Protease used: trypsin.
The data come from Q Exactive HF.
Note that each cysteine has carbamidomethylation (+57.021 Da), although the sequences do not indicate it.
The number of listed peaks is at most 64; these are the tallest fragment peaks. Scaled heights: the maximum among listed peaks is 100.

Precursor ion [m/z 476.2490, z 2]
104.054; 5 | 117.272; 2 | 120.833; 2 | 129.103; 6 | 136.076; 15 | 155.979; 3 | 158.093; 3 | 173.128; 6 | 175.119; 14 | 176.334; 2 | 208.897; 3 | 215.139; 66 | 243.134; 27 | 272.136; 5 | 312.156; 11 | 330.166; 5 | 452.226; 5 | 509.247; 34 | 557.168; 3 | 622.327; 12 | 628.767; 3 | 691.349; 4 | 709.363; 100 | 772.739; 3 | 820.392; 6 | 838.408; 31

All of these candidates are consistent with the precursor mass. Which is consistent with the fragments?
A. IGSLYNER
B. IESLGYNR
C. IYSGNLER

B
The matched b and y ions number 2 for A, 8 for B and 2 for C.

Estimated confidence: confident, 99%
Peak annotations: 136.076 immonium Y; 158.093 y1-NH3; 175.119 y1; 215.139 a2; 243.134 b2; 272.136 y2-NH3; 312.156 b3-H2O; 330.166 b3; 452.226 y3; 509.247 y4; 622.327 y5; 691.349 y6-H2O; 709.363 y6; 820.392 y7-H2O; 838.408 y7